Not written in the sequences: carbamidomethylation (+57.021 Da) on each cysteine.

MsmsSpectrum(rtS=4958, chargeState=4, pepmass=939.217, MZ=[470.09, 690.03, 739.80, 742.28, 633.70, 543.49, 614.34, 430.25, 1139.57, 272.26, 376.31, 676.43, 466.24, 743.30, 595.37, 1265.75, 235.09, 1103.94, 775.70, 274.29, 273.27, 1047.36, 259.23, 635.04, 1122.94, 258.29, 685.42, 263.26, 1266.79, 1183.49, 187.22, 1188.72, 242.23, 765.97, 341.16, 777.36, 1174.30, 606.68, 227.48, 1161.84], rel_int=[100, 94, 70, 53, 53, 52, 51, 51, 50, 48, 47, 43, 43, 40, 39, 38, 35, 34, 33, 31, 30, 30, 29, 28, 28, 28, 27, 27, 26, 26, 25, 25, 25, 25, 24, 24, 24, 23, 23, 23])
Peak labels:
| m/z | ion |
|---|---|
| 272.26 | y2 |
| 466.24 | y4 |
| 595.37 | y5 |
| 742.28 | y6 |
| 470.09 | y8++ |
| 1047.36 | y19++ |
| 1103.94 | y20++ |
| 1188.72 | y22++ |
| 263.26 | b2 |
| 376.31 | b3 |
| 1265.75 | b12 |
| 633.70 | b12++ |
| 690.03 | b13++ |
| 739.80 | b14++ |
| 1161.84 | b33+++ |
| 765.97 | b15-H2O++ |
| 235.09 | a2 |
| 1266.79 | b12 isotope |
Best candidate: DFLVGPHISLADLVAITELM[Oxidation]HPVGGGCPVFEGHPR - 90%
Mods: oxidation on M20; Chemical formula: C169H261N45O48S2; Bonds covered: 12 of 34; Taxon: Mus musculus; Observed mass: 3752.839 Da; Stretches of unproven order: D1-F2, V4-D12, T17-C27, P28-V29, G32-H33, P34-R35

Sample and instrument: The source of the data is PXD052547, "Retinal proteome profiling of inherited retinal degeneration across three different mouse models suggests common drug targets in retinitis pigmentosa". The analysed material came from Mus musculus. Experimental condition: material: retina; genotype: RhoP23H/WT heterozygous; health: retinitis pigmentosa model (autosomal dominant). Digestion was done with trypsin. Acquired on Orbitrap Fusion Lumos with HCD. The fragment scans are low resolution (about ±0.5 m/z).